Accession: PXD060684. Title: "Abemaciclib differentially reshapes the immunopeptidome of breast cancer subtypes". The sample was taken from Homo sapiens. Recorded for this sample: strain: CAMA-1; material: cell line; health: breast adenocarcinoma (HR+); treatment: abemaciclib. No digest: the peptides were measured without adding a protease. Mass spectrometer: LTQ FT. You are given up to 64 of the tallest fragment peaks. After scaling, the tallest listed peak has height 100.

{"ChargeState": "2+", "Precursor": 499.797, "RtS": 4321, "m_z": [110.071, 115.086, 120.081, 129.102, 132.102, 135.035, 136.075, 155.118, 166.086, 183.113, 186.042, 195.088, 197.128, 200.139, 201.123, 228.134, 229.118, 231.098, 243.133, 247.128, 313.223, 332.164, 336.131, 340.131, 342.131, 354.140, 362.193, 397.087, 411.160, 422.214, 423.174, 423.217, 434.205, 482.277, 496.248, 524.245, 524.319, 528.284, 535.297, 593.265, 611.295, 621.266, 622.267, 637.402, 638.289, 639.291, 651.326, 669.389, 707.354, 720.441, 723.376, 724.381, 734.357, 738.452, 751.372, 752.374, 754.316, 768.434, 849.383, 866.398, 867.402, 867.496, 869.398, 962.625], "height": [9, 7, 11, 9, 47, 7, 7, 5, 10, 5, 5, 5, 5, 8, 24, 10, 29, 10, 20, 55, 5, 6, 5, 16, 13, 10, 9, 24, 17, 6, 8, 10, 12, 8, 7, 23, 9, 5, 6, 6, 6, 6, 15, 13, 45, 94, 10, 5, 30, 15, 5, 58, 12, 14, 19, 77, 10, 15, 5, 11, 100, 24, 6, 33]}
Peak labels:
y1 132.102
b4-NH3 2+ 197.128
y2-H2O 243.133
b3 313.223
y3 362.193
b5 524.319
b6 637.402
b7-H2O 720.441
b7 738.452
b8 867.496
Best candidate: KLAPNLTEL
Estimated probability: 0.90
Calculated monoisotopic mass: 997.5808 Da
Intensity explained: 14%
Protein: Plexin-A3 (PLXNA3, P51805)
Organism: Homo sapiens